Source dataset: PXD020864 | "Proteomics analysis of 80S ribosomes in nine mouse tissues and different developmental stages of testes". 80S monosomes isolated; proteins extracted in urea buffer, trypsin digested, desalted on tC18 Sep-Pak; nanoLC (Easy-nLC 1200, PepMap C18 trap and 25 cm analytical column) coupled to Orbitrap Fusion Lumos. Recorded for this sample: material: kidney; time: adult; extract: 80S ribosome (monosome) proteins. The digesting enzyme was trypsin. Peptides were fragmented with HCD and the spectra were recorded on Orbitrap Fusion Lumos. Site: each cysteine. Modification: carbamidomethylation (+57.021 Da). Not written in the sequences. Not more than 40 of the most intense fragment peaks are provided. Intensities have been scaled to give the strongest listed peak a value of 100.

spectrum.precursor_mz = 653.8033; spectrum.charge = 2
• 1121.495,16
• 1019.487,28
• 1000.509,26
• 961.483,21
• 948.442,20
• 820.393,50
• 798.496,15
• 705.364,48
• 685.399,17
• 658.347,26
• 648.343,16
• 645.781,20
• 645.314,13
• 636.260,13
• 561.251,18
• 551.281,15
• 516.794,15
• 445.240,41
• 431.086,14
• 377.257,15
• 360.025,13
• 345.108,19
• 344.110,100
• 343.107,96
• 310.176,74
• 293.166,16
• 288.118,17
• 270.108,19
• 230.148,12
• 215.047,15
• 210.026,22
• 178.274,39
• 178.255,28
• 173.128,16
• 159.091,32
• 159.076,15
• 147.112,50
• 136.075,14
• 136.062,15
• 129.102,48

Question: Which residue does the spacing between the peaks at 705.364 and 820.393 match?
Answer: Measured gap 115.029 versus residue mass 115.027: a match to aspartate (D).

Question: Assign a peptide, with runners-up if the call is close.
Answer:
* ASEAQDGPQTFR 0.99

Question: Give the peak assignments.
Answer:
b2: 159.08
b3-H2O: 270.11
b3: 288.12
y5: 648.34
y6: 705.36
y7: 820.39
y8: 948.44
y9: 1019.49

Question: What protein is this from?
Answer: Vacuolar ATPase assembly protein VMA22 (Vma22, Q8VE99), residues 71 to 82; the same sequence is also encoded elsewhere (other genes: 1).

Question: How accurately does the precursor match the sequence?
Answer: Calculation gives m/z 653.8047, hence an error of -2.2 ppm.

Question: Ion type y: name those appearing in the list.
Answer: y5, y6, y7, y8 and y9.

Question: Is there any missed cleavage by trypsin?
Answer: Zero missed sites.